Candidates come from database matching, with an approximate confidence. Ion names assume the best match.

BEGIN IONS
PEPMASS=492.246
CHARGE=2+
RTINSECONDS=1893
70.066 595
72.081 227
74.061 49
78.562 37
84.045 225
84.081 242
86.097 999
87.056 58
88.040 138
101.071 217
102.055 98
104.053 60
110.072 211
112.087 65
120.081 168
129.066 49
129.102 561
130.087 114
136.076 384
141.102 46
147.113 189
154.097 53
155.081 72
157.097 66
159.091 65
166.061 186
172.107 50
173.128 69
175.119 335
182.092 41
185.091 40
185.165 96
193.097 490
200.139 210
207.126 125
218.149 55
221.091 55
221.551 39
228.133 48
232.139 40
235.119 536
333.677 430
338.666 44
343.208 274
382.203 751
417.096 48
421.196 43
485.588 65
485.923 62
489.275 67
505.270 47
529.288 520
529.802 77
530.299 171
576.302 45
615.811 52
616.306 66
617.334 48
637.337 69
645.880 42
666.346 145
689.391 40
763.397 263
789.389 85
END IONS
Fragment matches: y_1 at 175.119, y_3 at 343.208, y_4 at 529.288, y_5 at 666.346, y_5(2+) at 333.677, y_6 at 763.397, y_6(2+) at 382.203, b_2 at 221.091, a_2 at 193.097, int(PH) at 235.119, int(PHW) at 421.196, P immonium at 70.066, H immonium at 110.072, R-17 immonium at 112.087, Y immonium at 136.076, W immonium at 159.091
Candidates: {"GYPHWPAR": "firm"}
Chemical formula: C47H62N14O10
Monoisotopic mass: 982.4773 Da
Share of listed intensity explained: 48%
Bonds covered: 5 of 7
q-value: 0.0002
Order taken from the database: G1-Y2, P6-A7

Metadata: This one is from Homo sapiens. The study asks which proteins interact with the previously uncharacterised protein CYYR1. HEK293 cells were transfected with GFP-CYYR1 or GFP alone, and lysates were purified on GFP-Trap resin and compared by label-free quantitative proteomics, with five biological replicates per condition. Experimental condition: strain: HEK293; material: cell lysate; extract: GFP-Trap affinity pull-down. Enzyme: trypsin. Instrument and fragmentation method: Q Exactive HF-X, HCD.